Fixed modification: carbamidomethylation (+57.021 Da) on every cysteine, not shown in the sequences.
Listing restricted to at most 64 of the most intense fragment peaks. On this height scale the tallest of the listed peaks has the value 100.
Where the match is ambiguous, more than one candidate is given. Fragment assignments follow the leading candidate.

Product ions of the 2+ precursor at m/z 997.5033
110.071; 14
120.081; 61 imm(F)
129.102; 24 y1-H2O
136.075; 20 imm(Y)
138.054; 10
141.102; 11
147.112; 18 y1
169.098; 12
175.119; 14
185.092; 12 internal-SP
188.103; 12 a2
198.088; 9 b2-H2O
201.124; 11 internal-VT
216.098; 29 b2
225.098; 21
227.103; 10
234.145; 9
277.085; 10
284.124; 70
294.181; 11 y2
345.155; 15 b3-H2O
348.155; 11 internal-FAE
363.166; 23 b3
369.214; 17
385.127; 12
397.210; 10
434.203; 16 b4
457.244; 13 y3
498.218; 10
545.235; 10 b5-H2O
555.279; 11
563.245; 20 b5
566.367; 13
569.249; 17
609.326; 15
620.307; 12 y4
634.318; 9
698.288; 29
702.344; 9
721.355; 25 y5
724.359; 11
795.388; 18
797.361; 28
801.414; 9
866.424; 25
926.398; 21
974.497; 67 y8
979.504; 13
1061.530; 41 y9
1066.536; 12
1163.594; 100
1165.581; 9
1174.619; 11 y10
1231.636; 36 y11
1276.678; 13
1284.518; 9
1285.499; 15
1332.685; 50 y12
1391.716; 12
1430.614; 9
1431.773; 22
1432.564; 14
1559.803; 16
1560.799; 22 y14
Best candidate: NTFAEVTGLSPGVTYYFK
Certainty: 0.99
Molecular formula: C94H136N20O28 | Mass error: +4.4 ppm | Share of listed intensity explained: 46% | Cleavages seen: 14 of 17 | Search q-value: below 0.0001 | Protein match: Fibronectin (FN1, P02751) | Protein positions: 959-976 | Protein's organism: Homo sapiens | Order taken from the database: N1-T2, P11-V13

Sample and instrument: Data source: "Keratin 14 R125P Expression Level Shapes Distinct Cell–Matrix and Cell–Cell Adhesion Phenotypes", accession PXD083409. This sample is of Homo sapiens origin. Sample details: material: integrin adhesion complexes from keratinocytes; time: 72 h culture; extract: DTBP-crosslinked integrin adhesion complex isolation, in-gel trypsin digestion. Digestion was done with trypsin. Data were collected on Q Exactive HF.